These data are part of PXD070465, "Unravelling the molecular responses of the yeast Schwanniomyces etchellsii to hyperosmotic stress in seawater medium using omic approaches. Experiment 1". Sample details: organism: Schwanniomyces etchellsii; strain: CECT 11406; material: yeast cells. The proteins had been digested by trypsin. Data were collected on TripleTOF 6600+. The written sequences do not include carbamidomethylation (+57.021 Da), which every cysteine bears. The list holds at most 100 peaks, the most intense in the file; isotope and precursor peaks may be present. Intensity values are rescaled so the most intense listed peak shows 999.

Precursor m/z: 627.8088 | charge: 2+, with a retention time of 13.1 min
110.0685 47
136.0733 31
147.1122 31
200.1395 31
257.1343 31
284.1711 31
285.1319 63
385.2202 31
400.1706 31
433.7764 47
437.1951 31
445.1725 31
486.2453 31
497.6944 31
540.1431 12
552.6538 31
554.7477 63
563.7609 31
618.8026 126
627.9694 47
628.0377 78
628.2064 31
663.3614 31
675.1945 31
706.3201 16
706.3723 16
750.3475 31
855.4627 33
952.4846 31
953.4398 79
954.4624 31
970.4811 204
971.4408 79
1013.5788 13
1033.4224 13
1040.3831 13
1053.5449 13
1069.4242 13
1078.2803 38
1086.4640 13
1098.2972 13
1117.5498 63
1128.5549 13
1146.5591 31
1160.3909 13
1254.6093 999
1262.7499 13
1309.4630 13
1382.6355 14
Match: HFDVEEITHK
Estimated probability: 0.99
PTMs: none
Chemical formula: C56H83N15O18
Mass error: -0.8 ppm
Order not shown by the fragments: V4-I7
Peak assignments:
ion	m/z
y1	147.1122
y2	284.1711
y3	385.2202
y7	855.4627
y8	970.4811
y9	1117.5498
b2	285.1319
b8	971.4408
b9++	554.7477
y8-H2O	952.4846
b8-H2O	953.4398
a2	257.1343
precursor-H2O++	618.8026
precursor	1254.6093
H immonium	110.0685